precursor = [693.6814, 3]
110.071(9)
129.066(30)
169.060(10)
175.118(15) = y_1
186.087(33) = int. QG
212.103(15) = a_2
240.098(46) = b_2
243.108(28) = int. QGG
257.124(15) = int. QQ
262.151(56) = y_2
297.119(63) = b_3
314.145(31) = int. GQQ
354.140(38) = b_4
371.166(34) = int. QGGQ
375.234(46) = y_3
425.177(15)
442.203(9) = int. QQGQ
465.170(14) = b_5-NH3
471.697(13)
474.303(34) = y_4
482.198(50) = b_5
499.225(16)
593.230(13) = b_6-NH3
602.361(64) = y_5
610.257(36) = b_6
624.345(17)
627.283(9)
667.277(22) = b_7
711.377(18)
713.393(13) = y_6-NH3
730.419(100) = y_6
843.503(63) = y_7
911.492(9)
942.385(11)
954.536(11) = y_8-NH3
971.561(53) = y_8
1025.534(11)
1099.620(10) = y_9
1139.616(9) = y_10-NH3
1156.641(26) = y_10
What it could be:
1. [Gln->pyro-Glu]-QQGGQQGQQGQQLQQVISR	99%
Bond coverage: 16 of 18
Source protein: (rape) hypothetical protein (DARMORV10_A01P18330.1, A0A816XTY0)
Protein positions: 133-151
Precursor neutral mass: 2078.022 Da
Order not shown by the fragments: Q1-Q2

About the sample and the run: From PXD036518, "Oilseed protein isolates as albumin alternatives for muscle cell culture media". Sample details: organism: Brassica napus; material: rapeseed protein isolate; extract: alkaline extraction, acid precipitation, soluble at pH 7.2, ultrafiltration 3 kDa. The digesting enzyme was trypsin. Run on Orbitrap Exploris 480, fragmented with HCD.